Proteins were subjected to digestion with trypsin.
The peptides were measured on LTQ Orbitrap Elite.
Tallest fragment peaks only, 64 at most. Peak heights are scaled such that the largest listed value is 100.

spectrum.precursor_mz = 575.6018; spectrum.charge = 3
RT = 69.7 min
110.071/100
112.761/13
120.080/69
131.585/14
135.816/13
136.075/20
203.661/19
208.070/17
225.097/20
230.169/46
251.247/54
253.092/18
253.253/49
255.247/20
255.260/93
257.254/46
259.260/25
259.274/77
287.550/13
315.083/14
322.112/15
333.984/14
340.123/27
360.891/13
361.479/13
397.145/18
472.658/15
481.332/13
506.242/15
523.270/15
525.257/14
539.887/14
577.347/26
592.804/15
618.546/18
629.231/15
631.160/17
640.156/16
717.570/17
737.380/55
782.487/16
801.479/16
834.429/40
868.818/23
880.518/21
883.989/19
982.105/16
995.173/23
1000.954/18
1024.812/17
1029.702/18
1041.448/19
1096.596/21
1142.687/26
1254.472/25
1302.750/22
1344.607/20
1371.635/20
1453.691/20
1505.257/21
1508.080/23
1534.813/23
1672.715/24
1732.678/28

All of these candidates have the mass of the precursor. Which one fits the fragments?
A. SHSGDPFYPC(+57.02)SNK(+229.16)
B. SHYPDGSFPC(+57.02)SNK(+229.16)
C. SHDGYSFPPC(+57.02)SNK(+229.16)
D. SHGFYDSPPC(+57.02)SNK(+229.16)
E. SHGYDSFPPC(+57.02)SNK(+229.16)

(C)

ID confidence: 99%
Fragment annotation: 110.07 is imm. H, 120.08 is imm. F, 136.08 is imm. Y, 225.10 is b2, 230.17 is tag ion, 322.11 is b3-H2O, 340.12 is b3, 397.15 is b4, 577.35 is y3, 629.23 is b6-H2O, 737.38 is y4, 834.43 is y5